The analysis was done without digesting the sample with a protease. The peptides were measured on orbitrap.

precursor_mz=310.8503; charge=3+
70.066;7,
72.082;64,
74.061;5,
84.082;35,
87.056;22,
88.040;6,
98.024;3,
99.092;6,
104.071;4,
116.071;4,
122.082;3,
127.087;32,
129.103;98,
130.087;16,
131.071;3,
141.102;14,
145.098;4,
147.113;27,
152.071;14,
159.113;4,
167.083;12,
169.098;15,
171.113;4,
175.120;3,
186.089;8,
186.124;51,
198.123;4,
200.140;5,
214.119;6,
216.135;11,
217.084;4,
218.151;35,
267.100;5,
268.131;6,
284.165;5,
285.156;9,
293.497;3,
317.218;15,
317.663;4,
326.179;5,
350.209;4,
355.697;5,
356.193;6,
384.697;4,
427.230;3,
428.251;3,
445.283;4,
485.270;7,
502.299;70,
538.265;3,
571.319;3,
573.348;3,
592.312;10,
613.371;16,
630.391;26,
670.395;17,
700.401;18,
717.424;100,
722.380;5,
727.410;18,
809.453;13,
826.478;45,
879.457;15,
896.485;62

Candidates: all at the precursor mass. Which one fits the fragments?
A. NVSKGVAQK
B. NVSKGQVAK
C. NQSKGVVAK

NVSKGQVAK, candidate B.

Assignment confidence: 99%
Assigned peaks: immonium V (72.082), y1^2 (74.061), immonium K-NH3 (84.082), a1 (87.056), y1-H2O (129.103), y1-NH3 (130.087), y1 (147.113), y3^2 (159.113), int VA (171.113), int GQ (186.089), a2 (186.124), int SK-H2O (198.123), y2-H2O (200.140), b2 (214.119), int SK (216.135), y2 (218.151), int GQV (285.156), y3 (317.218), y7-H2O^2 (350.209), int GQVA (356.193), y4-NH3 (428.251), y4 (445.283), y5-NH3 (485.270), y5 (502.299), y6-NH3 (613.371), y6 (630.391), y7-NH3 (700.401), y7 (717.424)